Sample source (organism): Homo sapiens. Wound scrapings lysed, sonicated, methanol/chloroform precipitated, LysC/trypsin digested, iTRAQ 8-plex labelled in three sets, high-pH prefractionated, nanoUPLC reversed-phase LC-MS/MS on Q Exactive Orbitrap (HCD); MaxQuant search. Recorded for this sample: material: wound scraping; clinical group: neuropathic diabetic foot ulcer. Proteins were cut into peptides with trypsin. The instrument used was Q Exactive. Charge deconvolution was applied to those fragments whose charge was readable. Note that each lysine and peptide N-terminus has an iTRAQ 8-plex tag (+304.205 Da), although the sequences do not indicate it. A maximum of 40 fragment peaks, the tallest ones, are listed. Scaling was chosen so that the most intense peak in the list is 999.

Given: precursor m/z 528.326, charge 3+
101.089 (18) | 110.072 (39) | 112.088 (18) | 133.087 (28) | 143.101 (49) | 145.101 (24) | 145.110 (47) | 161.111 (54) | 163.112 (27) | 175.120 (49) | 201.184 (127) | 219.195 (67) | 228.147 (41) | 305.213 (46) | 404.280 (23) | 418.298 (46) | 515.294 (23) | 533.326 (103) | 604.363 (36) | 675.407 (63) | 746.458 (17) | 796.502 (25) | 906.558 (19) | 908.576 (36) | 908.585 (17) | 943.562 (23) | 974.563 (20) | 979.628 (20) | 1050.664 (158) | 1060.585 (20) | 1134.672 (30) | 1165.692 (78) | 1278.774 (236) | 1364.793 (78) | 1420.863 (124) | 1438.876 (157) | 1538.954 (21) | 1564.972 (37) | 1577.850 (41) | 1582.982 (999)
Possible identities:
* IDAATLKSR (99%)
PTMs: only the fixed ones
Matched intensity: 53%
Bond coverage: 5 of 8
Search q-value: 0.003
Species: Homo sapiens
Termini: one end was not made by the enzyme
Order not fixed by the main ion series: T5-S8
Peak identities: 175.120 y(1), 908.585 y(5), 979.628 y(6), 1050.664 y(7), 1165.692 y(8), 418.298 b(1), 533.326 b(2), 604.363 b(3), 675.407 b(4), 1582.982 prec, 112.088 imm(R-NH3), 305.213 whole tag